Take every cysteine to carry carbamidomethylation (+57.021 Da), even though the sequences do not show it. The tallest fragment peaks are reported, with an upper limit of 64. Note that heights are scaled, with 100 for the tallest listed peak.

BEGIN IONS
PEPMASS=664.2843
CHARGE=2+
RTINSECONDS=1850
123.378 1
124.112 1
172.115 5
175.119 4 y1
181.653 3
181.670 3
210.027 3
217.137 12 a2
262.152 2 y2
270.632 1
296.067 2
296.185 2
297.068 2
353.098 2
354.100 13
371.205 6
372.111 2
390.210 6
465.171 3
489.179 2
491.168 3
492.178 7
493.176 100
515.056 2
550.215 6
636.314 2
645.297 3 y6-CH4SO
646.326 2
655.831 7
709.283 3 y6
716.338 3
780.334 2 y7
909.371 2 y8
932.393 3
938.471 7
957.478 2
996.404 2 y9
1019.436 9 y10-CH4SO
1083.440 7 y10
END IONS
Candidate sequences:
  MISSEAAM[+15.9949]DNSR | 90%
Calculated mass: 1326.5544 Da | Error: -0.3 ppm | Explained intensity: 18% | Bond coverage: 7 of 11 | Source protein: Possible acyl-CoA dehydrogenase FadE19 (MMGC) (fadE19, I6Y0W5) | Observed mass: 1326.554 Da

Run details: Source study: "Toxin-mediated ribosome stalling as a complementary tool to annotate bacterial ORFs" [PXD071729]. The sample comes from Mycobacterium tuberculosis H37Rv. Digested with trypsin. Analysis was carried out on Orbitrap Eclipse.